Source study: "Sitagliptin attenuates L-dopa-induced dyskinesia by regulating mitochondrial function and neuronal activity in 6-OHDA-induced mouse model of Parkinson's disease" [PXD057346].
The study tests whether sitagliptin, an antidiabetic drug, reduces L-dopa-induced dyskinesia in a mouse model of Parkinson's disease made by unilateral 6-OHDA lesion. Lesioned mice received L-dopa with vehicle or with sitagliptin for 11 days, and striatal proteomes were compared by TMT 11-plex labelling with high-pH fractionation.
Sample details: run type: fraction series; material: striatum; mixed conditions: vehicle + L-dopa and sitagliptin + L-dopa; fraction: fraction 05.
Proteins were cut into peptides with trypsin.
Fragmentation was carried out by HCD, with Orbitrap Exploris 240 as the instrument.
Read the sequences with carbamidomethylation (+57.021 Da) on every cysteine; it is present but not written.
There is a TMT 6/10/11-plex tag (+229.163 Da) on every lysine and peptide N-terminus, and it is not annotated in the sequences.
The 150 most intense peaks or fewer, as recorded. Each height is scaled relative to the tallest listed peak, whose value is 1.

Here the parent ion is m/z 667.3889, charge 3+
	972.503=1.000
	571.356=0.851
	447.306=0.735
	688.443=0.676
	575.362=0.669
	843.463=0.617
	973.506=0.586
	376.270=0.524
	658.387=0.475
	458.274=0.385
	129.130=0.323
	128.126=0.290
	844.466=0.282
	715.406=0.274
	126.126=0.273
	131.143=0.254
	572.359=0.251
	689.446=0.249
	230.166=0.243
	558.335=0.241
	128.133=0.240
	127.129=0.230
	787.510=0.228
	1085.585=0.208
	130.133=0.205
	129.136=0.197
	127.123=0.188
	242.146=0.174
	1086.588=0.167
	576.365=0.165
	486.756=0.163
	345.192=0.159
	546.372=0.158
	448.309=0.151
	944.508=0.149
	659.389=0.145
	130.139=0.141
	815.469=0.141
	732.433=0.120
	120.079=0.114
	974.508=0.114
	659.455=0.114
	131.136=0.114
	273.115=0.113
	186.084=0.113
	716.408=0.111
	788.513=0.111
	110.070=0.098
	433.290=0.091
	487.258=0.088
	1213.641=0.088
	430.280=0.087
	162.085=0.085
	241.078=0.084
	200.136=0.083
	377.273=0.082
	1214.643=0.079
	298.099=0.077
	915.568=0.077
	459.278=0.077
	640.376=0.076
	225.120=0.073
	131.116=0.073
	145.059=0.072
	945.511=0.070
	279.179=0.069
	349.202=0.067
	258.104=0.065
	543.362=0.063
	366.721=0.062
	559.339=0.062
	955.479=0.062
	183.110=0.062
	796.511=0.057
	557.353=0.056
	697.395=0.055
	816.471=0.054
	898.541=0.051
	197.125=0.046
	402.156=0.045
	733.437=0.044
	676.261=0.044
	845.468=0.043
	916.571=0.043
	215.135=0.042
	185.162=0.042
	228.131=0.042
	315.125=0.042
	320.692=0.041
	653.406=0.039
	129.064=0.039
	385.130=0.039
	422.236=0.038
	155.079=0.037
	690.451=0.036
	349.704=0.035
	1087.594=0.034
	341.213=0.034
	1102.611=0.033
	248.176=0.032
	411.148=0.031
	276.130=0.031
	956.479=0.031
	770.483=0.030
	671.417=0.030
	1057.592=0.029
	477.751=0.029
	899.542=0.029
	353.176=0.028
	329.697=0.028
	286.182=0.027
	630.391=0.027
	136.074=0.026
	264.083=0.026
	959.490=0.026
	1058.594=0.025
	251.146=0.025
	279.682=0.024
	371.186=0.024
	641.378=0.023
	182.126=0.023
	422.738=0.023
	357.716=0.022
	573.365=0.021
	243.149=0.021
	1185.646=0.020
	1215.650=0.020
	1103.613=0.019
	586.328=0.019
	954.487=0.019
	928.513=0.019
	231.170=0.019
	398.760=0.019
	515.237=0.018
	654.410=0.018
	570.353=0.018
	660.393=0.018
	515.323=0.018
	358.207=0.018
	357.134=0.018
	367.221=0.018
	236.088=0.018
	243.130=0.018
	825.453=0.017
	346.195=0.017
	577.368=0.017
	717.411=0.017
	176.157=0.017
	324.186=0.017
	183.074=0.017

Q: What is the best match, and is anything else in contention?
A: DIISGQELQVLQAK
Assignment confidence: 99%

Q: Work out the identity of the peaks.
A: tag reporter (126.126) | tag reporter (127.123) | tag reporter (127.129) | tag reporter (128.126) | tag reporter (128.133) | tag reporter (129.130) | tag reporter (129.136) | tag reporter (130.133) | tag reporter (130.139) | tag reporter (131.136) | tag reporter (131.143) | SG internal (145.059) | GQ internal (186.084) | QV-CO internal (200.136) | EL-CO internal (215.135) | EL-H2O internal (225.120) | QV internal (228.131) | whole tag (230.166) | whole tag M+1 (231.170) | LQ internal (242.146) | EL internal (243.130) | LQ internal M+1 (243.149) | QE internal (258.104) | SGQ internal (273.115) | GQE internal (315.125) | LQV internal (341.213) | b1 (345.192) | b1 M+1 (346.195) | QEL-H2O internal (353.176) | QEL internal (371.186) | y1 (376.270) | y1 M+1 (377.273) | SGQE internal (402.156) | a2 (430.280) | y2 (447.306) | y2 M+1 (448.309) | b2 (458.274) | b2 M+1 (459.278) | a3 (543.362) | y3-H2O (557.353) | y3-NH3 (558.335) | y3-NH3 M+1 (559.339) | b3 (571.356) | b3 M+1 (572.359) | b3 M+2 (573.365) | y3 (575.362) | y3 M+1 (576.365) | y3 M+2 (577.368) | a4 (630.391) | b4-H2O (640.376) | b4-H2O M+1 (641.378) | b4 (658.387) | b4 M+1 (659.389) | b4 M+2 (660.393) | y4-NH3 (671.417) | y4 (688.443) | y4 M+1 (689.446) | y4 M+2 (690.451) | b5-H2O (697.395) | b5 (715.406) | b5 M+1 (716.408) | b5 M+2 (717.411) | y5-NH3 (770.483) | y5 (787.510) | y5 M+1 (788.513) | a6 (815.469) | a6 M+1 (816.471) | b6-H2O (825.453) | b6 (843.463) | b6 M+1 (844.466) | b6 M+2 (845.468) | y6-NH3 (898.541) | y6-NH3 M+1 (899.542) | y6 (915.568) | y6 M+1 (916.571) | a7 (944.508) | a7 M+1 (945.511) | b7-H2O (954.487) | b7-NH3 (955.479) | b7-NH3 M+1 (956.479) | b7 (972.503) | b7 M+1 (973.506) | b7 M+2 (974.508) | a8 (1057.592) | a8 M+1 (1058.594) | b8 (1085.585) | b8 M+1 (1086.588) | b8 M+2 (1087.594) | a9 (1185.646) | b9 (1213.641) | b9 M+1 (1214.643) | b9 M+2 (1215.650)

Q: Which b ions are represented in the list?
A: b1, b2, b3, b4, b5, b6, b7, b8 and b9.

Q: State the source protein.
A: Valine--tRNA ligase, mitochondrial (Vars2, Q3U2A8), residues 672 to 685.

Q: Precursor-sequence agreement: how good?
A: The expected m/z is 667.3979, making the error -13.5 ppm.